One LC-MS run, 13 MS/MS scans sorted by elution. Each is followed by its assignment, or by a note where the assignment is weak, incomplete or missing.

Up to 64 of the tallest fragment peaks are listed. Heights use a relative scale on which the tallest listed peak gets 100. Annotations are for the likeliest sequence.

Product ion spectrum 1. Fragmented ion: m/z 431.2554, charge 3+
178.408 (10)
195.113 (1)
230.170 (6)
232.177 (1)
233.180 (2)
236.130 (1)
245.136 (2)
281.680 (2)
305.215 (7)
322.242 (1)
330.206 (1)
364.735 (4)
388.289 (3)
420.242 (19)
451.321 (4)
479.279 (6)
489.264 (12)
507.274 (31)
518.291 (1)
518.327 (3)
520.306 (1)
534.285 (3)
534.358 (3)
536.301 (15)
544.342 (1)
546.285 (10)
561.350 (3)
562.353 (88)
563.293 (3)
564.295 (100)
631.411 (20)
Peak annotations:
| m/z | ion |
|---|---|
| 195.113 | int(PP) |
| 305.215 | tag ion |
| 364.735 | y4++ |
| 420.242 | b1+ |
| 451.321 | y1+ |
| 479.279 | a2+ |
| 489.264 | b2-H2O+ |
| 507.274 | b2+ |
| 534.358 | y2+ |
| 536.301 | a3+ |
| 546.285 | b3-H2O+ |
| 564.295 | b3+ |
| 631.411 | y3+ |
Proposed peptide: [TMTpro]-DSGPPT[Dehydrated]K[TMTpro]
Confidence: 90%
Not ruled out: nothing close
Molecular formula: C45[13C]14H96N10[15N]4O17 | Calculated mass: 1290.7429 Da | Bond coverage: 6 of 6 | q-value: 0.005 | Protein: Nuclear ubiquitous casein and cyclin-dependent kinase substrate 1 (NUCKS1, Q9H1E3) | Species: Homo sapiens

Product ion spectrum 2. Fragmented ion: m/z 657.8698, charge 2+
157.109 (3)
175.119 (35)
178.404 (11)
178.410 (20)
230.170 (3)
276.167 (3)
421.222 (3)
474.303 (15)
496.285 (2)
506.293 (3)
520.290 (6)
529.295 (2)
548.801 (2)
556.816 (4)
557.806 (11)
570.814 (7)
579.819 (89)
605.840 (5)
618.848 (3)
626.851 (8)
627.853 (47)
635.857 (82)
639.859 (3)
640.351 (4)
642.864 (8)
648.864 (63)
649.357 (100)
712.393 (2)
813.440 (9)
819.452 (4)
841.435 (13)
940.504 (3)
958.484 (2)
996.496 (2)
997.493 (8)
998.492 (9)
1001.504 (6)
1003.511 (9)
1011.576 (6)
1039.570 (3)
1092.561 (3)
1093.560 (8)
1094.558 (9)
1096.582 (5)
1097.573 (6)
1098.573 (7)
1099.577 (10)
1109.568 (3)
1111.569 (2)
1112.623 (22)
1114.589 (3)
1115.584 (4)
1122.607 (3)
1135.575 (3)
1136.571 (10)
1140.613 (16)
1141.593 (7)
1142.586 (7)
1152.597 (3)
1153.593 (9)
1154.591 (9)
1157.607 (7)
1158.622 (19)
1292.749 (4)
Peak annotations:
| m/z | ion |
|---|---|
| 157.109 | y1-H2O+ |
| 175.119 | y1+ |
| 276.167 | y2+ |
| 474.303 | y4+ |
| 648.864 | parent-H2O++ |
| 649.357 | parent-NH3++ |
| 813.440 | a5+ |
| 841.435 | b5+ |
| 940.504 | b6+ |
| 1011.576 | a7+ |
| 1039.570 | b7+ |
| 1112.623 | a8+ |
| 1122.607 | b8-H2O+ |
| 1140.613 | b8+ |
Proposed peptide: [TMTpro]-SAINEVVTR with a sodium ion in place of a proton (+21.982 Da) (unlocalised)
Confidence: 40%
Not ruled out: nothing close

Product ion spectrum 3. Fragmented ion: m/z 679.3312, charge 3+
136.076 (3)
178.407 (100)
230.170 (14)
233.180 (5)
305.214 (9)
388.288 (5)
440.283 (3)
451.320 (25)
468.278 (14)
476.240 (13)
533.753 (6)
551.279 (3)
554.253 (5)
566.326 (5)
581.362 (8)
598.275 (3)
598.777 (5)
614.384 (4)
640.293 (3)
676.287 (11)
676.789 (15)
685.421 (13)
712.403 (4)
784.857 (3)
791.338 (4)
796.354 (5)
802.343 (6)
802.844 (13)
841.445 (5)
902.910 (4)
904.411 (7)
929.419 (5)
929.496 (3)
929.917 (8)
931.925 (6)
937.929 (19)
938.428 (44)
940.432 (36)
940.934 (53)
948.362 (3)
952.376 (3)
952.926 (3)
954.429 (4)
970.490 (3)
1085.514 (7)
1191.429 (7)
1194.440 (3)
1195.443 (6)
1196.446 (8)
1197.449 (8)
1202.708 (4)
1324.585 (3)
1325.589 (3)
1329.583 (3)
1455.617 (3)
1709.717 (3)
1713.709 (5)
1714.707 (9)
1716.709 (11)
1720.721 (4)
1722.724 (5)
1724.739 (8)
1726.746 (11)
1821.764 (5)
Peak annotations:
| m/z | ion |
|---|---|
| 136.076 | imm(Y) |
| 305.214 | tag ion |
| 440.283 | a1+ |
| 451.320 | y1+ |
| 468.278 | b1+ |
| 476.240 | y5++ |
| 533.753 | y6++ |
| 581.362 | b2+ |
| 598.275 | y7++ |
| 598.777 | y7++ M+1 |
| 614.384 | y2+ |
| 685.421 | y3+ |
| 712.403 | b3+ |
| 784.857 | y10++ |
| 841.445 | b4+ |
| 970.490 | b5+ |
| 1085.514 | b6+ |
| 1324.585 | y8+ |
| 1325.589 | y8+ M+1 |
| 1455.617 | y9+ |
Proposed peptide: [TMTpro]-YLMEEDEDAYK[TMTpro] + a sodium ion in place of a proton (+21.982 Da) (site open)
Confidence: 90%
Not ruled out: nothing close
Protein: Large ribosomal subunit protein uL18 (RPL5, P46777) | Species: Homo sapiens

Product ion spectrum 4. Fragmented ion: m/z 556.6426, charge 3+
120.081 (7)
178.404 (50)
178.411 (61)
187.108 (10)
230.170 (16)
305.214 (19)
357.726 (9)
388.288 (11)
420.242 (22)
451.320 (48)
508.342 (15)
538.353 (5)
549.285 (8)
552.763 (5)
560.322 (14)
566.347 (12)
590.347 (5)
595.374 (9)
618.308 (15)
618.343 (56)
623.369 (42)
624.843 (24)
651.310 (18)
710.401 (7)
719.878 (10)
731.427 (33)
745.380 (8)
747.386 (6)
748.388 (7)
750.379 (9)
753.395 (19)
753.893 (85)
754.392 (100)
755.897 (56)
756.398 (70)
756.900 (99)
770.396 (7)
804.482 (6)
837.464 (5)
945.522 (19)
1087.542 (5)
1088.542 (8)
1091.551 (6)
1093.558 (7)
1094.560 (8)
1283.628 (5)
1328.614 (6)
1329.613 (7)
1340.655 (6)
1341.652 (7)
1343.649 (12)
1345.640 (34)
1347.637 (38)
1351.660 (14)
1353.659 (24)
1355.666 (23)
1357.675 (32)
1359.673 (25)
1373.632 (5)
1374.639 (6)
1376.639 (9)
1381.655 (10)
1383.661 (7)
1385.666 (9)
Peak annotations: none made
Proposed peptide: no confident match

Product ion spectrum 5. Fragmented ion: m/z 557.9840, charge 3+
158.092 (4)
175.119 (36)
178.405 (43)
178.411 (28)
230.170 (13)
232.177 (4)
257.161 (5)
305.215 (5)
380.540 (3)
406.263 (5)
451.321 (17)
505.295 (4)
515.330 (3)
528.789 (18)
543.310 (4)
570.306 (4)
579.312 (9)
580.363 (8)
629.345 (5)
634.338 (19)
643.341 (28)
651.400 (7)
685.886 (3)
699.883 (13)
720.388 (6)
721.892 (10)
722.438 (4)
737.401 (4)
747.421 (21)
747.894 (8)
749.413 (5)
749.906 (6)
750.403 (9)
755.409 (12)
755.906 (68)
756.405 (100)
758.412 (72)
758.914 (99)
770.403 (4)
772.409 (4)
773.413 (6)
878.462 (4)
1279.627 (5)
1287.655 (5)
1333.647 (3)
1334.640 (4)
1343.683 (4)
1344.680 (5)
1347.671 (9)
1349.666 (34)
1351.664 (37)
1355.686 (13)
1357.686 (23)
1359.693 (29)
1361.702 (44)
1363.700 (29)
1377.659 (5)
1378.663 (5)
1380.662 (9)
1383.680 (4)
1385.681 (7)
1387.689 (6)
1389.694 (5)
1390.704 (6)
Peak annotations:
| m/z | ion |
|---|---|
| 305.215 | tag ion |
| 451.321 | y1+ |
| 505.295 | b2+ |
| 580.363 | y2+ |
| 634.338 | b3+ |
| 651.400 | y3+ |
| 722.438 | y4+ |
| 747.421 | b4+ |
| 878.462 | b5+ |
Proposed peptide: [TMTpro]-AEEIMAAAEK[TMTpro] as its M+1 isotope
Confidence: 90%
Not ruled out: nothing close
Molecular formula: C60[13C]14H125N13[15N]4O23S | Calculated mass: 1669.9206 Da | Bond coverage: 8 of 9 | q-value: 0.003 | Protein: DNA polymerase zeta catalytic subunit (REV3L, O60673) | Species: Homo sapiens

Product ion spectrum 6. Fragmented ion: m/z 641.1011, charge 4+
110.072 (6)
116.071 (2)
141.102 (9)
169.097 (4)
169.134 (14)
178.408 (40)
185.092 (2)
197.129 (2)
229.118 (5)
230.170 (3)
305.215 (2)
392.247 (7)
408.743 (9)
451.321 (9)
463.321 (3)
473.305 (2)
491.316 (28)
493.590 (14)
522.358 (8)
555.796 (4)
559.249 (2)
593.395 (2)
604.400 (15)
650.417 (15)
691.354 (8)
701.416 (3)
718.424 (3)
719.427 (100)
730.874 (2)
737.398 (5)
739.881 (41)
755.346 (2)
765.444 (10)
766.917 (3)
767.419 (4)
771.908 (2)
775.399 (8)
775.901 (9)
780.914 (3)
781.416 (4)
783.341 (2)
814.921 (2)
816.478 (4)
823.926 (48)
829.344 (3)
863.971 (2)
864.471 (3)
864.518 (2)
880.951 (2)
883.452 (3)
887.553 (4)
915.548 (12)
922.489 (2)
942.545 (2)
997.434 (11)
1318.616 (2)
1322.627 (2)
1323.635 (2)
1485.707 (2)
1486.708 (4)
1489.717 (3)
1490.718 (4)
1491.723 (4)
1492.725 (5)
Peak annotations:
| m/z | ion |
|---|---|
| 110.072 | imm(H) |
| 141.102 | int(PA-CO) |
| 169.097 | int(PA) |
| 169.134 | int(PV-CO) |
| 197.129 | int(PV) |
| 229.118 | int(ID) |
| 305.215 | tag ion |
| 392.247 | b1+ |
| 451.321 | y1+ |
| 463.321 | a2+ |
| 473.305 | b2-H2O+ |
| 491.316 | b2+ |
| 493.590 | y12+++ |
| 522.358 | y2+ |
| 559.249 | int(PAPVGD[Cation:Na]) |
| 593.395 | y3+ |
| 604.400 | b3+ |
| 650.417 | y4+ |
| 691.354 | y11++ |
| 701.416 | b4-H2O+ |
| 719.427 | b4+ |
| 730.874 | y12-H2O++ |
| 739.881 | y12++ |
| 765.444 | y5+ |
| 775.399 | y13++ |
| 775.901 | y13++ M+1 |
| 814.921 | y14-H2O++ |
| 816.478 | b5+ |
| 823.926 | y14++ |
| 864.518 | y6+ |
| 887.553 | a6+ |
| 915.548 | b6+ |
Proposed peptide: [TMTpro]-SVIDPVPAPVGDSHVDGAAK[TMTpro] + a sodium ion in place of a proton (+21.982 Da) (site open)
Confidence: 90%
Not ruled out: nothing close
Protein: Serine/threonine-protein kinase PAK 2 (PAK2, Q13177) | Species: Homo sapiens

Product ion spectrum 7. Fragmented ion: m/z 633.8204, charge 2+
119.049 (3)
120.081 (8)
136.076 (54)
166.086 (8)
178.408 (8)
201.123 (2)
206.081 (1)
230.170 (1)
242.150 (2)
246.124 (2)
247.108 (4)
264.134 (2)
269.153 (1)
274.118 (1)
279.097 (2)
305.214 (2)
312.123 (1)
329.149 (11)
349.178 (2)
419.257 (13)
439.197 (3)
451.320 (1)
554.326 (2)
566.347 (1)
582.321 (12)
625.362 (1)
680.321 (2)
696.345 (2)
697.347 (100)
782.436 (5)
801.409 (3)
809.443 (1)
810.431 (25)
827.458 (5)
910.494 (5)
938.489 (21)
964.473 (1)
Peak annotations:
| m/z | ion |
|---|---|
| 120.081 | imm(F) |
| 136.076 | imm(Y) |
| 166.086 | y1+ |
| 242.150 | int(IQ) |
| 279.097 | int(YD) |
| 305.214 | tag ion |
| 329.149 | y2+ |
| 419.257 | b1+ |
| 439.197 | y3-H2O+ |
| 554.326 | a2+ |
| 582.321 | b2+ |
| 680.321 | b3-NH3+ |
| 697.347 | b3+ |
| 782.436 | a4+ |
| 810.431 | b4+ |
| 910.494 | a5+ |
| 938.489 | b5+ |
Proposed peptide: [TMTpro]-NYDIQYF
Confidence: 99%
Not ruled out: nothing close
Molecular formula: C54[13C]7H84N10[15N]2O17 | Calculated mass: 1265.6253 Da | Bond coverage: 6 of 6 | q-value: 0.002 | Protein: Arginase-2, mitochondrial (ARG2, P78540) | Species: Homo sapiens

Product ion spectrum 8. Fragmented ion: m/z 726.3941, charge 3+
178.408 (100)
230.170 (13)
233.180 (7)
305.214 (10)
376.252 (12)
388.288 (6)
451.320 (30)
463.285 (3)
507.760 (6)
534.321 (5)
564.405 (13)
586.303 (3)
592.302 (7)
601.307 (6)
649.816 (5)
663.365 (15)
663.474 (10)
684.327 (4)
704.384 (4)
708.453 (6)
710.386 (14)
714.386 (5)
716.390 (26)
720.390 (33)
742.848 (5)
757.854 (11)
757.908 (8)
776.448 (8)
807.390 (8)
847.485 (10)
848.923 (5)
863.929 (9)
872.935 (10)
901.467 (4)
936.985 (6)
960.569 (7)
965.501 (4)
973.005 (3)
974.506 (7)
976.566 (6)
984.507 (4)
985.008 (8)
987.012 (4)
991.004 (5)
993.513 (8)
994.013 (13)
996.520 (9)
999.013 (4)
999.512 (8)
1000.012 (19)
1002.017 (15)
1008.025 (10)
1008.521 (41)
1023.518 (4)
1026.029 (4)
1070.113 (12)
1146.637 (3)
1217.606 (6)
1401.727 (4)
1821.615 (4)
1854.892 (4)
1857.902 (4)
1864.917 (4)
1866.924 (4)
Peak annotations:
| m/z | ion |
|---|---|
| 305.214 | tag ion |
| 376.252 | b1+ |
| 451.320 | y1+ |
| 463.285 | b2+ |
| 534.321 | b3+ |
| 564.405 | y2+ |
| 601.307 | y14+++ |
| 663.365 | b4+ |
| 663.474 | y3+ |
| 720.390 | parent-H2O+++ |
| 757.908 | y11++ |
| 776.448 | b5+ |
| 847.485 | b6+ |
| 901.467 | y14++ |
| 960.569 | b7+ |
| 976.566 | y6-NH3+ |
| 1217.606 | y8+ |
| 1401.727 | y10+ |
Proposed peptide: [TMTpro]-ASAELALGENSEVLK[TMTpro] with a calcium ion in place of two protons (+37.947 Da) (unlocalised)
Confidence: 90%
Not ruled out: nothing close
Protein: Aspartate aminotransferase, mitochondrial (GOT2, P00505) | Species: Homo sapiens

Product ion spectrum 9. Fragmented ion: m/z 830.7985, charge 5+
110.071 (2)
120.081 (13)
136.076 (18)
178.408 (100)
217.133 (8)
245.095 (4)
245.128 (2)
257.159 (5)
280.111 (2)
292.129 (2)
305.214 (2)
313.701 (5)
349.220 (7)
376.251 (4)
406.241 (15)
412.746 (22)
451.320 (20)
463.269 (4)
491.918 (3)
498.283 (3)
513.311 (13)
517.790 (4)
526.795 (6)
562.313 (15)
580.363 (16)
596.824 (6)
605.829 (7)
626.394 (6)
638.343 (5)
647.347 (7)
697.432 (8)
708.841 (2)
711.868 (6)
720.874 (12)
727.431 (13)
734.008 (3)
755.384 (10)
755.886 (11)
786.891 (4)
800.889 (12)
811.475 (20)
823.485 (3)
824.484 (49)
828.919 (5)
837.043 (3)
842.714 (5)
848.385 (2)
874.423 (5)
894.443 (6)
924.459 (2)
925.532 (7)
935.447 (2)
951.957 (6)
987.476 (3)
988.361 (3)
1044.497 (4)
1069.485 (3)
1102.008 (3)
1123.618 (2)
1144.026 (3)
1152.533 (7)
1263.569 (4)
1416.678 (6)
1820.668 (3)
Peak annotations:
| m/z | ion |
|---|---|
| 110.071 | imm(H) |
| 120.081 | imm(F) |
| 136.076 | imm(Y) |
| 217.133 | int(PF-CO) |
| 245.128 | int(PF) |
| 257.159 | b2++ |
| 292.129 | int(YQ) |
| 305.214 | tag ion |
| 313.701 | b3++ |
| 349.220 | b4++ |
| 376.251 | b1+ |
| 406.241 | b5++ |
| 412.746 | y4++ |
| 451.320 | y1+ |
| 463.269 | y5++ |
| 498.283 | b7++ |
| 513.311 | b2+ |
| 517.790 | b8-H2O++ |
| 526.795 | b8++ |
| 562.313 | b9++ |
| 580.363 | y2+ |
| 596.824 | b10-H2O++ |
| 605.829 | b10++ |
| 626.394 | b3+ |
| 647.347 | b11-H2O++ |
| 697.432 | b4+ |
| 711.868 | b12-H2O++ |
| 720.874 | b12++ |
| 727.431 | y3+ |
| 800.889 | b13++ |
| 811.475 | b5+ |
| 824.484 | y4+ |
| 874.423 | b14++ |
| 925.532 | y5+ |
| 951.957 | y13++ |
| 987.476 | y14++ |
| 1044.497 | y15++ |
| 1102.008 | y16++ |
| 1123.618 | b9+ |
| 1144.026 | y17-NH3++ |
| 1152.533 | y17++ |
| 1263.569 | b22-NH3++ |
Proposed peptide: [TMTpro]-AHIANPSGASTEC[Carbamidomethyl]FVTDNADGTYQVEYTPFEK[TMTpro] with a sodium ion in place of a proton (+21.982 Da) (unlocalised)
Confidence: 90%
Not ruled out: nothing close
Protein: Filamin-B (FLNB, O75369) | Species: Homo sapiens

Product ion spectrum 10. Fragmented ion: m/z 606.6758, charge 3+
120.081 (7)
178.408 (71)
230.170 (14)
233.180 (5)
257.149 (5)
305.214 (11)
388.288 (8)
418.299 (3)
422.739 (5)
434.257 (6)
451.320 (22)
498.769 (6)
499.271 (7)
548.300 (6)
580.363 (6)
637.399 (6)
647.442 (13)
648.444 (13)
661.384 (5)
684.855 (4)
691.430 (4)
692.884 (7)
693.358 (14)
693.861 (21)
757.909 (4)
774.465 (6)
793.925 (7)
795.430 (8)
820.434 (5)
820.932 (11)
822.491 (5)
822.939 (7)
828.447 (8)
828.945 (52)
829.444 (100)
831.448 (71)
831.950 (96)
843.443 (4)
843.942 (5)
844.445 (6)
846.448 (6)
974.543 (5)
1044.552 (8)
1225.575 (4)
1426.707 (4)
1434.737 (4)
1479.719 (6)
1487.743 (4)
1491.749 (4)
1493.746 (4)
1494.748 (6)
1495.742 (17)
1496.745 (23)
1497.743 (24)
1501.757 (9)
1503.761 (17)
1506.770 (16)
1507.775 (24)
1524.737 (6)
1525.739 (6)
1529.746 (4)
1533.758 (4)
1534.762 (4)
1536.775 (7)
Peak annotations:
| m/z | ion |
|---|---|
| 305.214 | tag ion |
| 434.257 | b1+ |
| 451.320 | y1+ |
| 548.300 | b2+ |
| 580.363 | y2+ |
| 661.384 | b3+ |
| 692.884 | y9++ |
| 774.465 | b4+ |
| 822.491 | y4+ |
| 1044.552 | y6+ |
Proposed peptide: [TMTpro]-ENLIAELEEK[TMTpro] and a sodium ion in place of a proton (+21.982 Da), position not fixed by the fragments
Confidence: 40%
Not ruled out: nothing close

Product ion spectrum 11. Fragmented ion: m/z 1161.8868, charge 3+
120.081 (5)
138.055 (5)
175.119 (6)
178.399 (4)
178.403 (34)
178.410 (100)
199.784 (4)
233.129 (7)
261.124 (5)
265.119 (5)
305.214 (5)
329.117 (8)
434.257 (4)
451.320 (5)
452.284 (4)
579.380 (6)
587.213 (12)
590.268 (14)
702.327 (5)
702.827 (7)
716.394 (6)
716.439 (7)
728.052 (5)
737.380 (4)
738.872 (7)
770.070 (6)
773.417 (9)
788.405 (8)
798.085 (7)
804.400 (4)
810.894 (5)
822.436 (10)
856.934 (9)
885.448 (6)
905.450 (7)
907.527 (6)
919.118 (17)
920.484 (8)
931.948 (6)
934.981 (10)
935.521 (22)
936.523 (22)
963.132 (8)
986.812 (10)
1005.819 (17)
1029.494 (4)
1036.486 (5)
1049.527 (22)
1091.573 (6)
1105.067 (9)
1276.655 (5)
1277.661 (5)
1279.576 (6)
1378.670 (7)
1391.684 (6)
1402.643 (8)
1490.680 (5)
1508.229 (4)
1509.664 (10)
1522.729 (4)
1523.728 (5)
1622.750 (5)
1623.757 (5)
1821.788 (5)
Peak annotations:
| m/z | ion |
|---|---|
| 305.214 | tag ion |
| 451.320 | y1+ |
| 579.380 | y2+ |
| 716.439 | y3+ |
| 822.436 | b5+ |
| 907.527 | a6+ |
| 935.521 | b6+ |
| 936.523 | b6+ M+1 |
| 1402.643 | y9+ |
Proposed peptide: [TMTpro]-MLESGLPEMN[Deamidated]DPYVLSPEDDDDHQK[TMTpro]
Confidence: 80%
Not ruled out: nothing close

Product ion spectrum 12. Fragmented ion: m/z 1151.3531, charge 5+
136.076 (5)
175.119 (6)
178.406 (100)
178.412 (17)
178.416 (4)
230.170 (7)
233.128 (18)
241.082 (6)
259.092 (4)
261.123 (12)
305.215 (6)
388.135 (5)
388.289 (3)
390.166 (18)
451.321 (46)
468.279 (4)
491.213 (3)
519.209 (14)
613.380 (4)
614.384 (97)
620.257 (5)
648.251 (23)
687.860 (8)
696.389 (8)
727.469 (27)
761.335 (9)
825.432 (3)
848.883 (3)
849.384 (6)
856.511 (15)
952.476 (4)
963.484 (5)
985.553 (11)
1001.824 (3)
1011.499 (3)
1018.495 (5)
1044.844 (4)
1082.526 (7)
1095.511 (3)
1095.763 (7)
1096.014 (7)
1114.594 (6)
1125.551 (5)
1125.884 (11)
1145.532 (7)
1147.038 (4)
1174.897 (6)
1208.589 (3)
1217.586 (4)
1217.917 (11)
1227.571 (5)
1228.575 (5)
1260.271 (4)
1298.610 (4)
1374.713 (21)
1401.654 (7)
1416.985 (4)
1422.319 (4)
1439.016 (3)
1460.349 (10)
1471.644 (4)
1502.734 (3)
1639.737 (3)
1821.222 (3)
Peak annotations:
| m/z | ion |
|---|---|
| 136.076 | imm(Y) |
| 233.128 | int(PY-CO) |
| 241.082 | int(EE-H2O) |
| 259.092 | int(EE) |
| 261.123 | int(PY) |
| 305.215 | tag ion |
| 388.135 | int(EEE) |
| 390.166 | int(PYE) |
| 451.321 | y1+ |
| 468.279 | b1+ |
| 519.209 | int(ELEM[Oxidation]) |
| 614.384 | y2+ |
| 648.251 | int(PYEEE) |
| 687.860 | y8++ |
| 696.389 | b3+ |
| 727.469 | y3+ |
| 761.335 | int(PYEEEI) |
| 825.432 | b4+ |
| 856.511 | y4+ |
| 952.476 | b11++ |
| 963.484 | b16+++ |
| 985.553 | y5+ |
| 1001.824 | b17+++ |
| 1011.499 | b6+ |
| 1044.844 | b18+++ |
| 1082.526 | b13++ |
| 1114.594 | y6+ |
| 1125.551 | b20+++ |
| 1125.884 | b20+++ M+1 |
| 1147.038 | b14++ |
| 1227.571 | b8+ |
| 1228.575 | b15++ |
| 1374.713 | y8+ |
| 1422.319 | b27+++ |
| 1471.644 | b10+ |
Proposed peptide: [TMTpro]-YLDEGETDEDK[TMTpro]MEEYK[TMTpro]DELEM[Oxidation]QQDEENLPYEEEIYK[TMTpro] as its M+1 isotope
Confidence: 95%
Not ruled out: nothing close
Molecular formula: C225[13C]28H384N46[15N]8O92S2 | Calculated mass: 5750.7173 Da | Bond coverage: 22 of 35 | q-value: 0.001 | Protein: N(6)-adenosine-methyltransferase non-catalytic subunit METTL14 (METTL14, Q9HCE5) | Species: Homo sapiens

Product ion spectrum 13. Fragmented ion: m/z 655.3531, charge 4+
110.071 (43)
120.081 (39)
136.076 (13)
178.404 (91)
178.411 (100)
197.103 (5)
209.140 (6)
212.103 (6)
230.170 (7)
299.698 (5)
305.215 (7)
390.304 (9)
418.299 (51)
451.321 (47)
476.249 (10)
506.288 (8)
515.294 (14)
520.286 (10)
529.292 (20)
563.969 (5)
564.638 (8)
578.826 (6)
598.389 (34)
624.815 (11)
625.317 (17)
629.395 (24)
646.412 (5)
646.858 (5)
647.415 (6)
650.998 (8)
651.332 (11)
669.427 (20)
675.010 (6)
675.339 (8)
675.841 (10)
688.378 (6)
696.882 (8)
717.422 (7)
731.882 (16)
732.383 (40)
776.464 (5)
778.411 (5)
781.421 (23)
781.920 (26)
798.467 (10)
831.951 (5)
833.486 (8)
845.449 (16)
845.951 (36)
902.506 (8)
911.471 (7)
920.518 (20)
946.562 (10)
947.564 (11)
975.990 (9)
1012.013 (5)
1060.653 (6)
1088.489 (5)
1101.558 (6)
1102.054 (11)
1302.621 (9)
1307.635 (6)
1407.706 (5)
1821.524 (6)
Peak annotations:
| m/z | ion |
|---|---|
| 110.071 | imm(H) |
| 120.081 | imm(F) |
| 212.103 | int(PN) |
| 299.698 | y2++ |
| 305.215 | tag ion |
| 390.304 | a1+ |
| 418.299 | b1+ |
| 451.321 | y1+ |
| 520.286 | b7-H2O++ |
| 529.292 | b7++ |
| 578.826 | b8++ |
| 598.389 | y2+ |
| 624.815 | y8++ |
| 625.317 | y8++ M+1 |
| 629.395 | b3+ |
| 669.427 | y3+ |
| 675.339 | y9++ |
| 675.841 | y9++ M+1 |
| 731.882 | y10++ |
| 776.464 | b4+ |
| 781.421 | y11++ |
| 781.920 | y11++ M+1 |
| 798.467 | y4+ |
| 833.486 | b5+ |
| 845.449 | b13++ |
| 902.506 | b6-H2O+ |
| 920.518 | b6+ |
Proposed peptide: [TMTpro]-LPNFGSHVLTPAEMEAFK[TMTpro] with a sodium ion in place of a proton (+21.982 Da) (unlocalised)
Confidence: 90%
Not ruled out: nothing close
Protein: GTPase-activating protein and VPS9 domain-containing protein 1 (GAPVD1, Q14C86) | Species: Homo sapiens

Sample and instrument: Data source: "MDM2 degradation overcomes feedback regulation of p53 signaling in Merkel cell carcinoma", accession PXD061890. Species: Homo sapiens. The proteins were cleaved with trypsin. MS/MS on Orbitrap Fusion Lumos, fragmentation by HCD.